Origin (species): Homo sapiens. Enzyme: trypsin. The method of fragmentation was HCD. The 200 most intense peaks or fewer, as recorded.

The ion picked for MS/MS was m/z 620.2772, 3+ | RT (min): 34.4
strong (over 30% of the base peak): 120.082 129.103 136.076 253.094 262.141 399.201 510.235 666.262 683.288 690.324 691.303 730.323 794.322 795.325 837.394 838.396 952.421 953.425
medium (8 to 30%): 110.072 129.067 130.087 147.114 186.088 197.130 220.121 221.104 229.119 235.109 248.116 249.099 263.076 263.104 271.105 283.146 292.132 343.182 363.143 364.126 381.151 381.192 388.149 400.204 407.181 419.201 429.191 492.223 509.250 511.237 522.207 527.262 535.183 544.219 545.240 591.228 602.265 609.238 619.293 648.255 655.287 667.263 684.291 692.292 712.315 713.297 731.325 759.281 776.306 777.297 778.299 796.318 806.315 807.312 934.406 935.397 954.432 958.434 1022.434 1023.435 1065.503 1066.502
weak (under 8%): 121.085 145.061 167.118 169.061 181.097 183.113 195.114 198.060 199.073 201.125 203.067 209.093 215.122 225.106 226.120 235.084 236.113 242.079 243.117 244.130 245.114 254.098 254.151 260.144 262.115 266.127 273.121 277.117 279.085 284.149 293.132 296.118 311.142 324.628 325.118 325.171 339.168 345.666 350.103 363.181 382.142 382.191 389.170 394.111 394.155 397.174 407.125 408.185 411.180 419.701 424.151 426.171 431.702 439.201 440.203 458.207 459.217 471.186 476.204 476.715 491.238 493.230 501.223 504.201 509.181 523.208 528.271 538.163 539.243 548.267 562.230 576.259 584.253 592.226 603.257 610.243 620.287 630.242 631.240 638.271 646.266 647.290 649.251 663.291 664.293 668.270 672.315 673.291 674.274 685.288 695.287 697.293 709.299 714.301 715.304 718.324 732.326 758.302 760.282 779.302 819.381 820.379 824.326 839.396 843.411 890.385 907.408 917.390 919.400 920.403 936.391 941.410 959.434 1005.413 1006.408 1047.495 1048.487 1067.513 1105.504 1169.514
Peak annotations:
y1	147.114
y2	262.141
y3	399.201
y4	527.262
y5	690.324
y5^2	345.666
y6	837.394
y6^2	419.201
y7	952.421
y7^2	476.715
y8	1065.503
b2	260.144
b3	407.181
b4	522.207
b5	609.238
b6	666.262
b7	794.322
b8	907.408
b9	1022.434
b10	1169.514
y1-H2O	129.103
y1-NH3	130.087
y2-H2O	244.130
y2-NH3	245.114
y3-H2O	381.192
y4-H2O	509.250
y4-NH3	510.235
y5-H2O	672.315
y5-NH3	673.291
y6-H2O	819.381
y7-H2O	934.406
y7-NH3	935.397
y8-H2O	1047.495
b2-NH3	243.117
b3-CH4SO	343.182
b3-H2O	389.170
b4-CH4SO	458.207
b4-H2O	504.201
b4-NH3^2	253.094
b5-CH4SO	545.240
b5-H2O	591.228
b5-H2O^2	296.118
b6-CH4SO	602.265
b6-H2O	648.255
b6-H2O^2	324.628
b6-NH3^2	325.118
b7-CH4SO	730.323
b7-H2O	776.306
b7-NH3	777.297
b8-CH4SO	843.411
b8-NH3	890.385
b9-CH4SO	958.434
b9-NH3	1005.413
b10-CH4SO	1105.504
a6	638.271
int. SG	145.061
int. GQ	186.088
int. ID-CO	201.125
int. DS	203.067
int. ID	229.119
int. DF-CO	235.109
int. DF	263.104
int. QH	266.127
int. SGQ	273.121
int. MM[Oxidation]	279.085
int. FY-CO	283.146
int. YQ	292.132
int. FY	311.142
int. M[Oxidation]DS	350.103
int. QHD	381.151
int. DSGQ	388.149
int. MM[Oxidation]D	394.111
int. M[Oxidation]DSG	407.125
int. DFY	426.171
int. YQH	429.191
int. FYQ	439.201
int. YQHD	544.219
int. FYQH	576.259
imm(H)	110.072
imm(F)	120.082
imm(Y)	136.076
imm(F) iso1	121.085
int. DF-CO iso1	236.113
int. FY-CO iso1	284.149
y3 iso1	400.204
b3 iso1	408.185
y6^2 iso1	419.701
y4-NH3 iso1	511.237
b4 iso1	523.208
b5-H2O iso1	592.226
b5 iso1	610.243
b6 iso1	667.263
b6 iso2	668.270
b7-CH4SO iso1	731.325
b7-CH4SO iso2	732.326
b7-NH3 iso1	778.299
b7-NH3 iso2	779.302
b7 iso1	795.325
y6-H2O iso1	820.379
y6 iso1	838.396
y6 iso2	839.396
y7 iso1	953.425
y7 iso2	954.432
b9-CH4SO iso1	959.434
b9-NH3 iso1	1006.408
b9 iso1	1023.435
y8 iso1	1066.502
y8 iso2	1067.513
Best match: KMM[Oxidation]DSGQIDFYQHDK
Confidence: 90%
Not ruled out: KM[Oxidation]MDSGQIDFYQHDK, 5%
Molecular formula: C79H119N21O27S2
Mass error: +3.9 ppm
Share of listed intensity explained: 74%
Species: Homo sapiens
Measured neutral mass: 1857.810 Da
Residues the ladder does not order: K1-M2